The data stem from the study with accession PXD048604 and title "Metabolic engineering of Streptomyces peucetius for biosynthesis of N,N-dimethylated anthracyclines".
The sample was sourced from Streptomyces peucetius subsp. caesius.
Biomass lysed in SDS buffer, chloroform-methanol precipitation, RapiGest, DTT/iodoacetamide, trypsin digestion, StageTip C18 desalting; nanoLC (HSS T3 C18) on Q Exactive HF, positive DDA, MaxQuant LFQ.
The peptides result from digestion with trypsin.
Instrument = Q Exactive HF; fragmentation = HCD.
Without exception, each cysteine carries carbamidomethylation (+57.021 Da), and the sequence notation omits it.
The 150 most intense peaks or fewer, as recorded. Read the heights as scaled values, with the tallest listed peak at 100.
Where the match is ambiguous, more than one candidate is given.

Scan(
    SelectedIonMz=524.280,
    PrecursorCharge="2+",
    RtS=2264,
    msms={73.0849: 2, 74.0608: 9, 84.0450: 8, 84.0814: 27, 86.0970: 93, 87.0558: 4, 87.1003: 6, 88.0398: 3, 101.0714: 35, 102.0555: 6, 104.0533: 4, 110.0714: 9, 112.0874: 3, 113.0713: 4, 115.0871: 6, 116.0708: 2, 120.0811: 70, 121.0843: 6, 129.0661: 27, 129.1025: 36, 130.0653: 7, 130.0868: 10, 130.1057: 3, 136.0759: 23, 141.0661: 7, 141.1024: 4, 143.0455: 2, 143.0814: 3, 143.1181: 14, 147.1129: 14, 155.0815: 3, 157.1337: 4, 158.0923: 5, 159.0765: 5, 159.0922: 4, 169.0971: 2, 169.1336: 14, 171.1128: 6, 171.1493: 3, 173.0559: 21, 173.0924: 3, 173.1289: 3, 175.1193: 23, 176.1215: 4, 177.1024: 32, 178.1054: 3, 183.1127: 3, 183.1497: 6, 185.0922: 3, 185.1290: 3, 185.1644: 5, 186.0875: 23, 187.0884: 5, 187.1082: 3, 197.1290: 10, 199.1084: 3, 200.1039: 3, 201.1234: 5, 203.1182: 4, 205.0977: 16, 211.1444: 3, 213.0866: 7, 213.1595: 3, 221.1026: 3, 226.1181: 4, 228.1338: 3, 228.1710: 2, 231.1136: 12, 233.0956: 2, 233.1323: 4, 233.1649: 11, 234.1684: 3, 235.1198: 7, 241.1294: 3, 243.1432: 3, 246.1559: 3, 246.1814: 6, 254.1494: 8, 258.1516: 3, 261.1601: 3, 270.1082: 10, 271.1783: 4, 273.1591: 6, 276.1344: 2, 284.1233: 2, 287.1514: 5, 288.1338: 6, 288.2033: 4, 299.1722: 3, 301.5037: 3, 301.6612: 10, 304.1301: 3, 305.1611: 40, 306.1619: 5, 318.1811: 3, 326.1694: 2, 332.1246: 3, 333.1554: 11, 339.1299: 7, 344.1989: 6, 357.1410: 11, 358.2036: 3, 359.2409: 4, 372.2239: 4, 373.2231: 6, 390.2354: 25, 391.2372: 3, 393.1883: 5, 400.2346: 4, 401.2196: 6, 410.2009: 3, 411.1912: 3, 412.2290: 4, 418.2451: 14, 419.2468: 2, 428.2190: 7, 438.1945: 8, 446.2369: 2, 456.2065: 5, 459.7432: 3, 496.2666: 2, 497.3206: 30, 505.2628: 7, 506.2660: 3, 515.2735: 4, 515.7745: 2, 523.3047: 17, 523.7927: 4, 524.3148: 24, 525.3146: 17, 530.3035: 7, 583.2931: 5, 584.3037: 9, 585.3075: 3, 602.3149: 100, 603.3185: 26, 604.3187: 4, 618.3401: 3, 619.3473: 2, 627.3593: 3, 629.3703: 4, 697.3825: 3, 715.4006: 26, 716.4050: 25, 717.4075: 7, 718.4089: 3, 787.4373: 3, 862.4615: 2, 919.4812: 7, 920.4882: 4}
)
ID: GAGFLPDGSVK
Reliability: secure, 99%
Lower-ranked matches: none in contention
Molecular formula: C47H74N12O15 | Calculated monoisotopic mass: 1046.5397 Da | Explained intensity: 63% | Backbone bonds with an ion: 8 of 10 | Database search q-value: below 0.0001 | Measured neutral mass: 1046.545 Da | Residues the ladder does not order: G1-A2, G8-S9
Peak assignments: 147.1129 y1; 246.1814 y2; 390.2354 y4; 505.2628 y5; 602.3149 y6; 301.6612 y6++; 715.4006 y7; 358.2036 y7++; 862.4615 y8; 919.4812 y9; 129.0661 b2; 186.0875 b3; 333.1554 b4; 446.2369 b5; 129.1025 y1-H2O; 130.0868 y1-NH3; 228.1710 y2-H2O; 372.2239 y4-H2O; 584.3037 y6-H2O; 697.3825 y7-H2O; 101.0714 a2; 158.0923 a3; 305.1611 a4; 418.2451 a5; 515.2735 precursor-H2O++; 169.0971 int(SV-H2O); 173.0559 int(DG); 177.1024 int(GF-CO); 183.1497 int(LP-CO); 185.0922 int(PD-CO); 187.1082 int(SV); 205.0977 int(GF); 211.1444 int(LP); 213.0866 int(PD); 233.1649 int(FL-CO); 261.1601 int(FL); 270.1082 int(PDG); 276.1344 int(AGF); 318.1811 int(GFL); 326.1694 int(LPD); 357.1410 int(PDGS); 456.2065 int(PDGSV); 84.0814 Imm-K-NH3; 86.0970 Imm-L/I; 88.0398 Imm-D; 120.0811 Imm-F; 87.1003 Imm-L/I 13C; 121.0843 Imm-F 13C; 130.1057 y1-H2O 13C; 178.1054 int(GF-CO) 13C; 187.0884 b3 13C; 234.1684 int(FL-CO) 13C; 306.1619 a4 13C; 391.2372 y4 13C; 419.2468 a5 13C; 506.2660 y5 13C; 515.7745 precursor-H2O++ 13C; 585.3075 y6-H2O 13C; 603.3185 y6 13C; 604.3187 y6 13C2; 716.4050 y7 13C; 717.4075 y7 13C2; 718.4089 y7 13C3; 920.4882 y9 13C